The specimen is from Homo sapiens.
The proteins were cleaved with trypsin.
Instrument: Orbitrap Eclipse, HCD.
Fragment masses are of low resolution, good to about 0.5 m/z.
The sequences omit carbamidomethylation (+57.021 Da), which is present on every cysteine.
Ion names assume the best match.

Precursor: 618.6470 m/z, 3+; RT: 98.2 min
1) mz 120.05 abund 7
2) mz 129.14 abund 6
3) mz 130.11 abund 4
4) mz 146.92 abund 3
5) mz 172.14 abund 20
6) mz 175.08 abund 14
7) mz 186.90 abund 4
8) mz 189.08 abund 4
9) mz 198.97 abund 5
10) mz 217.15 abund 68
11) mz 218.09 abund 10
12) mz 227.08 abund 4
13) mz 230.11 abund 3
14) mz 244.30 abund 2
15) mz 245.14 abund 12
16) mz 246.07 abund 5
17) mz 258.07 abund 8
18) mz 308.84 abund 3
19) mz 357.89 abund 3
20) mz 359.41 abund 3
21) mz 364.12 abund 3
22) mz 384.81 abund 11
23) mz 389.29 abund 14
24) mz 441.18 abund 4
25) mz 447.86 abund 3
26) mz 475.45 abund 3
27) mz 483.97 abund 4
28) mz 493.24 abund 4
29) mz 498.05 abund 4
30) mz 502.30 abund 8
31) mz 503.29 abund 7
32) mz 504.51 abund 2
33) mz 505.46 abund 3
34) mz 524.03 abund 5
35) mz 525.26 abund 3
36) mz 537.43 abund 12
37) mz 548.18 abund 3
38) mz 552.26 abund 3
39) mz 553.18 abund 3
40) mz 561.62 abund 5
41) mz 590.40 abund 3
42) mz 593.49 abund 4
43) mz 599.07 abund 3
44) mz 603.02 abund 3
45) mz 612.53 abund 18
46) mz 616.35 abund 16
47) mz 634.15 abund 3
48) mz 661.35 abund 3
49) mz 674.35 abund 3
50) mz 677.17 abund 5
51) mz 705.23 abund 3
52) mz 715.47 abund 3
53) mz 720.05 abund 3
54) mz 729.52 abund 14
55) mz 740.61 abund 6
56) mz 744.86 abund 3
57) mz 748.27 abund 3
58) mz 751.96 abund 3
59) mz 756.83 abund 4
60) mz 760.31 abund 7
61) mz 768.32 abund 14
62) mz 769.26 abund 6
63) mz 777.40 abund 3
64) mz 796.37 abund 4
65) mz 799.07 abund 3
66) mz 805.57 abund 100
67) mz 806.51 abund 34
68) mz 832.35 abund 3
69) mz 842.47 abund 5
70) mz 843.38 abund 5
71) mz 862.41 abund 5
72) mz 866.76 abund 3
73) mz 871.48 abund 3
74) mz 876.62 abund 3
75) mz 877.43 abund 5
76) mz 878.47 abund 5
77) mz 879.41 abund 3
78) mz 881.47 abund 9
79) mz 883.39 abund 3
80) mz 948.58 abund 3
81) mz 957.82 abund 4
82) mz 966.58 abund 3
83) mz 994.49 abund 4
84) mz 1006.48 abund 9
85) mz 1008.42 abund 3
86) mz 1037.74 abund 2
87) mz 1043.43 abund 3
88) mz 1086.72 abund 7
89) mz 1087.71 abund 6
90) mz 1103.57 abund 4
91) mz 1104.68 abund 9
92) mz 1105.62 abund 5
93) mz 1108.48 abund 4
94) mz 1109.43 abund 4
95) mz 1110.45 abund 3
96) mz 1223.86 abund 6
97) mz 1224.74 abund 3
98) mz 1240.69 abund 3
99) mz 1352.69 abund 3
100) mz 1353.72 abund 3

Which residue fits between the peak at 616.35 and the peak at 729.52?
The step is 113.17; leucine or isoleucine (L/I) has residue mass 113.08 and matches it.

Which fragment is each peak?
175.08  y1
389.29  y3
616.35  y5
729.52  y6
842.47  y7
1086.72  y9
612.53  y10++
805.57  y13++
537.43  y13+++
245.14  b2
768.32  b6
384.81  b6++
217.15  a2
769.26  b6 13C
1087.71  y9 13C

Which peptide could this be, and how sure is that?
MIPCEHEDLLNITLR
P(correct): 99%

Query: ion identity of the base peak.
The peak at m/z 805.57 comes from y13++, that is, the last 13 residues (PCEHEDLLNITLR), charge 2+.

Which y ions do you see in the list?
y1, y3, y5, y6, y7, y9, y10 and y13.

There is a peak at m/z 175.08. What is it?
Ion: y1. m/z: 175.08. Corresponds to the last residue (R), charge 1+.

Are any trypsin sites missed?
Zero.